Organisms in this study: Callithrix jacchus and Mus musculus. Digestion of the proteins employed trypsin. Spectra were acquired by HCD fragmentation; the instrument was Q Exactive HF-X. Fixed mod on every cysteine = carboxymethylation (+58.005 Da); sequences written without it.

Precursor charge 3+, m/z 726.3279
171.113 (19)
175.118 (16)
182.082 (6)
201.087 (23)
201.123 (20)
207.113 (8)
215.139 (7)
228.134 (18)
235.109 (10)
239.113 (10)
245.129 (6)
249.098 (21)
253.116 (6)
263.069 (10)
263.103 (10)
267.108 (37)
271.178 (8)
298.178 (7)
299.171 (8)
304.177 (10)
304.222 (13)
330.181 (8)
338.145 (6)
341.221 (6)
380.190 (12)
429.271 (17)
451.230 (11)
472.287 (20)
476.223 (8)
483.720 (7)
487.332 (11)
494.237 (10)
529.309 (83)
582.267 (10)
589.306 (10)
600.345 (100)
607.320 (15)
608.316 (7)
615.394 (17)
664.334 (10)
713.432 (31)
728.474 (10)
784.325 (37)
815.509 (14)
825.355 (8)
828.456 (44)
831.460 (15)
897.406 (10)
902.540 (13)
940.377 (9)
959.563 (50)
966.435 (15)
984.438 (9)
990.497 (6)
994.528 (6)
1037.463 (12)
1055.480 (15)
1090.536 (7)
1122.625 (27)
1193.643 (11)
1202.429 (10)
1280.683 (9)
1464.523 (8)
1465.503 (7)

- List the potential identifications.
  EHINLGCDM[Oxidation]DFDIAGPSIR
Match confidence: 99%

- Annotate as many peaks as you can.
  {"y6": 600.345, "y5": 529.309, "y8": 828.456, "b2": 267.108, "y7": 713.432, "b2-18": 249.098, "internal SI": 201.123, "y4": 472.287, "internal LG": 171.113, "y4-17^2": 228.134, "y1": 175.118, "b5": 607.320, "b3": 380.190, "b5-18": 589.306, "b6": 664.334, "b4": 494.237, "internal DF-28": 235.109, "a2": 239.113, "b10": 1202.429, "internal DF": 263.103, "internal DM[Oxidation]": 263.069, "b8": 940.377, "b7": 825.355, "b12": 1464.523, "y2-17": 271.178, "b4-18": 476.223, "internal PSI": 298.178, "y10": 1090.536}

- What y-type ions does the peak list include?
  y1, y4, y5, y6, y7, y8 and y10.